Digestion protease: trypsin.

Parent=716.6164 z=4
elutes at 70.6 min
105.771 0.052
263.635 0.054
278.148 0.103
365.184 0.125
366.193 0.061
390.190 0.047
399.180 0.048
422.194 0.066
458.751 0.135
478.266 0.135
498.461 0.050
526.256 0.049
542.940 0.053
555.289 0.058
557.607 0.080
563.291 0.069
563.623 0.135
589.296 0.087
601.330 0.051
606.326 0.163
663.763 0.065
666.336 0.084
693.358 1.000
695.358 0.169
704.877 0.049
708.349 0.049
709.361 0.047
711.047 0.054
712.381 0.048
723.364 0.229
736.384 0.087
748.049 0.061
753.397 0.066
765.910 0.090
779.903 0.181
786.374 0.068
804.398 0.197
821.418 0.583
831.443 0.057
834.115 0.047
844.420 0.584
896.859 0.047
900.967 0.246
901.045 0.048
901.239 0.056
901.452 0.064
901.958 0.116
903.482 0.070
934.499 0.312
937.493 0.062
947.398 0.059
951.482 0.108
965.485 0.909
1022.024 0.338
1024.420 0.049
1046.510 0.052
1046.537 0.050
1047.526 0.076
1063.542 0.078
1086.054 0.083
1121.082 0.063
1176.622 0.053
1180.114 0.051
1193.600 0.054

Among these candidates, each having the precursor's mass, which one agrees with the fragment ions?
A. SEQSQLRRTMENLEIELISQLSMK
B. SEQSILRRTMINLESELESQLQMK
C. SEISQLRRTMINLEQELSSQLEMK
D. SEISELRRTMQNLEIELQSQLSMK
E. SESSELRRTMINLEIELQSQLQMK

D

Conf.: 99%
Labelled peaks: 278.15 is y(2) | 365.18 is y(3) | 478.27 is y(4) | 606.33 is y(5) | 693.36 is y(6) | 821.42 is y(7) | 934.50 is y(8) | 1063.54 is y(9) | 1176.62 is y(10) | 666.34 is b(11)++ | 723.36 is b(12)++ | 779.90 is b(13)++ | 844.42 is b(14)++ | 563.29 is b(14)+++ | 900.97 is b(15)++ | 965.49 is b(16)++ | 1022.02 is b(17)++ | 1086.05 is b(18)++ | 1193.60 is b(20)++ | 589.30 is y(5)-NH3 | 804.40 is y(7)-NH3 | 458.75 is y(8)-H2O++ | 1046.51 is y(9)-NH3 | 399.18 is b(4)-H2O | 563.62 is b(14)+++ M+1